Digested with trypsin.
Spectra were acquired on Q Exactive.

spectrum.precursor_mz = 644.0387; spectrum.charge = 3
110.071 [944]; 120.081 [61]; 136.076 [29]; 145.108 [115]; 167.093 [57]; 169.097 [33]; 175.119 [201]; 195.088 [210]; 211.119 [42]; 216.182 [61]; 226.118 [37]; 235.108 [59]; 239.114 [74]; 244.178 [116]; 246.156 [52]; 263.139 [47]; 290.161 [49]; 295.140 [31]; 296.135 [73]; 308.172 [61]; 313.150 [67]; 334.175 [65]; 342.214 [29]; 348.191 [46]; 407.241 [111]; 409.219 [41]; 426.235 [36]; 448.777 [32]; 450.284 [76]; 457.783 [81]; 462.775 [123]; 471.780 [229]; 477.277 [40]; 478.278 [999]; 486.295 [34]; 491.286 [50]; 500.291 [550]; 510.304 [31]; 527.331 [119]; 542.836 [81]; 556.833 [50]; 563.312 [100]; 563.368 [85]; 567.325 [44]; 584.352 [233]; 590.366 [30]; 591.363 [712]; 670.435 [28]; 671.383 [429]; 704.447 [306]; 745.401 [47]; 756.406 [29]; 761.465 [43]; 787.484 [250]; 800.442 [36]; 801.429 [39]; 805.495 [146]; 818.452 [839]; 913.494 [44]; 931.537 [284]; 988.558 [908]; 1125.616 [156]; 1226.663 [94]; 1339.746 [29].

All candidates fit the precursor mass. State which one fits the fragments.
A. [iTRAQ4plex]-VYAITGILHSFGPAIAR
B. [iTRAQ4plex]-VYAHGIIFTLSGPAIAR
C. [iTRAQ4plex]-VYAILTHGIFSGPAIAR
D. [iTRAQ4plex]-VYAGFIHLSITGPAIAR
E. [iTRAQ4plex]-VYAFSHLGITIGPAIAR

C
For the b and y ions, the match counts are 11 for A, 9 for B, 21 for C, 7 for D and 7 for E.

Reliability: 99%
Fragment ions:
110.071  imm H
120.081  imm F
136.076  imm Y
145.108  intact tag
167.093  internal HG-28
169.097  internal PA
175.119  y1
195.088  internal HG
211.119  internal TH-28
216.182  a1
226.118  internal GPA
235.108  internal YA
239.114  internal TH
244.178  b1
246.156  y2
296.135  internal THG
308.172  internal HGI
313.150  internal SGPA
342.214  y3-17
348.191  internal YAI
407.241  b2
409.219  internal LTHG
450.284  a3
462.775  b7-18(2+)
471.780  b7(2+)
478.278  b3
491.286  b8-18(2+)
500.291  b8(2+)
510.304  y5-17
527.331  y5
556.833  b9(2+)
563.312  y11(2+)
563.368  a4
567.325  y6-17
584.352  y6
591.363  b4
671.383  y7
704.447  b5
787.484  b6-18
800.442  y8-18
801.429  y8-17
805.495  b6
818.452  y8
931.537  y9
988.558  y10
1125.616  y11
1226.663  y12
1339.746  y13